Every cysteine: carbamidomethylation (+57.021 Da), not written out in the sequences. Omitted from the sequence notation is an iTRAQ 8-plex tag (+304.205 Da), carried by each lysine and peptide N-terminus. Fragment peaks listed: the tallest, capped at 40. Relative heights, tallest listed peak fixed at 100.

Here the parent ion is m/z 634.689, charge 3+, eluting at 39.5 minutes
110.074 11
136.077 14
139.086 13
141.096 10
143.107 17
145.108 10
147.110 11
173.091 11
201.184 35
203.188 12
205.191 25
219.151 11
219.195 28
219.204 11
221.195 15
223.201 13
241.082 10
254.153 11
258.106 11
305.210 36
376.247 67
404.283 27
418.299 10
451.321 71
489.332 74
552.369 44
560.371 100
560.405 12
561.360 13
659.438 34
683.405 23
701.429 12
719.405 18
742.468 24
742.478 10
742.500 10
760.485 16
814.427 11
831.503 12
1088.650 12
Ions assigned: b(3) at 560.371 | b(2) at 489.332 | y(1) at 451.321 | b(1) at 376.247 | y(2) at 552.369 | tag ion at 305.210 | b(4) at 659.438 | y(3) at 683.405 | b(5) at 760.485 | internal TA at 173.091 | internal QE at 258.106 | b(5)-H2O at 742.478
Leading candidate: AIAVTAQEMMTK
Match probability: 99%
Competing matches: none
Mods: only the fixed ones; Backbone bonds with an ion: 8 of 11; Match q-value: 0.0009; From protein: Talin 2 (TLN2, A0ABI7ZL41); Position in protein: 1864-1875; Protein's organism: Felis catus; Neutral mass: 1901.045 Da; Residues the ladder does not order: A6-M9

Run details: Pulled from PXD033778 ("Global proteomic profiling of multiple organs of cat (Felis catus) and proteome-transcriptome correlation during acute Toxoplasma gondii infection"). Organism: Felis catus. Proteins were cut into peptides with trypsin. Spectrometer: TripleTOF 5600.